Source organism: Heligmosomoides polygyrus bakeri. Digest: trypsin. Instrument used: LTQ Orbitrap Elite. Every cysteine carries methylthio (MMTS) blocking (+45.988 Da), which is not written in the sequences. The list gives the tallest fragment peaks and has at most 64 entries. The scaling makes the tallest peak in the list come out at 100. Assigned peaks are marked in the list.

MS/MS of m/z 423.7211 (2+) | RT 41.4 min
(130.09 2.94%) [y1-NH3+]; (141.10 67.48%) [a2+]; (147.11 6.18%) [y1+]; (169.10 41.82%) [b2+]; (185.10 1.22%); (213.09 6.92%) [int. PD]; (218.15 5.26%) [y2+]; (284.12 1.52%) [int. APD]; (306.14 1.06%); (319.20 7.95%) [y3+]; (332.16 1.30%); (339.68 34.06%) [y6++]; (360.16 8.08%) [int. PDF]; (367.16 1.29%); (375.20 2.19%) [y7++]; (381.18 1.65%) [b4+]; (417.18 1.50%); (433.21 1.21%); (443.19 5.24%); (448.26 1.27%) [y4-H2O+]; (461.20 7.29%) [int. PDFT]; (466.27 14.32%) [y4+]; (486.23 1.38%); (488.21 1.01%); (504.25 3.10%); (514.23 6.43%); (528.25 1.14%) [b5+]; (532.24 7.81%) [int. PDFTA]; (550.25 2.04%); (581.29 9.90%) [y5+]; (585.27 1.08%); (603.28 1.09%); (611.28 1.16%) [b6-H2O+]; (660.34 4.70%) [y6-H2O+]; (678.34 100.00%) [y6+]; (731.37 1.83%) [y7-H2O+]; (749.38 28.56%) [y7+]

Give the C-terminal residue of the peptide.
Lysine, i.e. K.

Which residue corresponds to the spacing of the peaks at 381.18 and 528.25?
A gap of 147.07 fits phenylalanine (F), residue mass 147.07.

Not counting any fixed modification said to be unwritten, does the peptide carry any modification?
No modification to report.

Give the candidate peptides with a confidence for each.
1. PAPDFTAK	99%

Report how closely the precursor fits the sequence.
theoretical_mz=423.7214; error=-0.8 ppm.

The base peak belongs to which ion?
The peak at m/z 678.34 comes from y6+, that is, the last 6 residues (PDFTAK), charge 1+.

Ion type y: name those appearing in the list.
y1, y2, y3, y4, y5, y6 and y7.